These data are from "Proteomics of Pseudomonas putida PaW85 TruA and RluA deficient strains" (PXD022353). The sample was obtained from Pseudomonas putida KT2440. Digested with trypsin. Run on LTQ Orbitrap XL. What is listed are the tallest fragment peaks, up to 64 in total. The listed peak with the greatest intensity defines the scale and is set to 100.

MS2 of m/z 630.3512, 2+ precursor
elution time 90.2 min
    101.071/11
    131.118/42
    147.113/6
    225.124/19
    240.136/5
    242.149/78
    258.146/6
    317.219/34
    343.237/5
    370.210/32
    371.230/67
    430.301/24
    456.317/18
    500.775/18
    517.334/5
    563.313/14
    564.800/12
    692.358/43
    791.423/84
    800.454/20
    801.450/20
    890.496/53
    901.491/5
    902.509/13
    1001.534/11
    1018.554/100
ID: LQQVVESTLSR
ID confidence: 99%
Other candidates: none
Modified residues: none
Molecular formula: C53H94N16O19
Error: -0.2 ppm
Cleavages seen: 5 of 10
Taxon: Pseudomonas putida
Measured neutral mass: 1258.688 Da
Residues the ladder does not order: L1-Q2, S7-R11
Peak identities: 101.071 imm(Q); 225.124 b2-NH3; 242.149 b2; 370.210 b3; 500.775 y9-H2O 2+; 563.313 y5; 564.800 y10-H2O 2+; 692.358 y6; 791.423 y7; 890.496 y8; 1001.534 y9-NH3; 1018.554 y9